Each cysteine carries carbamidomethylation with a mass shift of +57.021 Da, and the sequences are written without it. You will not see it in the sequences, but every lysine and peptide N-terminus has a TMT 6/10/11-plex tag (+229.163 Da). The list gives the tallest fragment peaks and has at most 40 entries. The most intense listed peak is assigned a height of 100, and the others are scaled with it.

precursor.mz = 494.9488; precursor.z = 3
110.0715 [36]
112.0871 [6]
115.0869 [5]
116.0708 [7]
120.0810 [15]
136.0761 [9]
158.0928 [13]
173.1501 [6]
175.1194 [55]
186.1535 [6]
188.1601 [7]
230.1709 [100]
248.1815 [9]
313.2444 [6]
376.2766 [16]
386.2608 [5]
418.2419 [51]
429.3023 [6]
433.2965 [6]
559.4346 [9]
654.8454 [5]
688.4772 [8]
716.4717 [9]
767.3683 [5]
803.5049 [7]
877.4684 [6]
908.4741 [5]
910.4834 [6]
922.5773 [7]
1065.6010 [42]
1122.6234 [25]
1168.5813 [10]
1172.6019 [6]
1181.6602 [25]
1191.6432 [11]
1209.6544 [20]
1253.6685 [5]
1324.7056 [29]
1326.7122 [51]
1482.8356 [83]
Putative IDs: {"KESFDGSVR": "99%"}
Mods: only the fixed ones | Chemical formula: C59[13C]8H109N15[15N]2O20 | Monoisotopic mass: 1481.8244 Da | Matched intensity: 66% | Bond coverage: 6 of 8 | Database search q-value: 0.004 | Observed mass: 1481.825 Da | Order not fixed by the main ion series: K1-E2, F4-D5
Peak labels:
110.0715 [36] ?
112.0871 [6] Imm-R-NH3
115.0869 [5] ?
116.0708 [7] ?
120.0810 [15] Imm-F
136.0761 [9] ?
158.0928 [13] y1-NH3
173.1501 [6] ?
175.1194 [55] y1
186.1535 [6] ?
188.1601 [7] ?
230.1709 [100] tag ion
248.1815 [9] ?
313.2444 [6] ?
376.2766 [16] ?
386.2608 [5] ?
418.2419 [51] y4
429.3023 [6] ?
433.2965 [6] ?
559.4346 [9] a1
654.8454 [5] ?
688.4772 [8] a2
716.4717 [9] b2
767.3683 [5] y7
803.5049 [7] b3
877.4684 [6] ?
908.4741 [5] ?
910.4834 [6] ?
922.5773 [7] ?
1065.6010 [42] b5
1122.6234 [25] b6
1168.5813 [10] ?
1172.6019 [6] ?
1181.6602 [25] a7
1191.6432 [11] b7-H2O
1209.6544 [20] b7
1253.6685 [5] ?
1324.7056 [29] ?
1326.7122 [51] ?
1482.8356 [83] precursor

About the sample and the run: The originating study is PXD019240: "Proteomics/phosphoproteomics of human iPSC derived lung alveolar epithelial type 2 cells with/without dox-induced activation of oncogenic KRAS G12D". The sample derives from Homo sapiens. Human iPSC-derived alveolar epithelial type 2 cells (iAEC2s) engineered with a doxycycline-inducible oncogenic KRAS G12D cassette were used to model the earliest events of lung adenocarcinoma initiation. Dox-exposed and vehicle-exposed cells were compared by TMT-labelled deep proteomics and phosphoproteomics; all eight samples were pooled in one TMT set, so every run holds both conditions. Sample details: strain: iPSC line with NKX2-1 GFP and SFTPC tdTomato reporters; material: iPSC-derived alveolar epithelial type 2 cells; genotype: doxycycline-inducible KRAS G12D in AAVS1; extract: whole proteome; tmt mix: doxycycline vs vehicle. Proteolysis was carried out with trypsin. Recorded on Q Exactive HF-X. Fragments with a clear isotope pattern were recalculated as singly charged ions.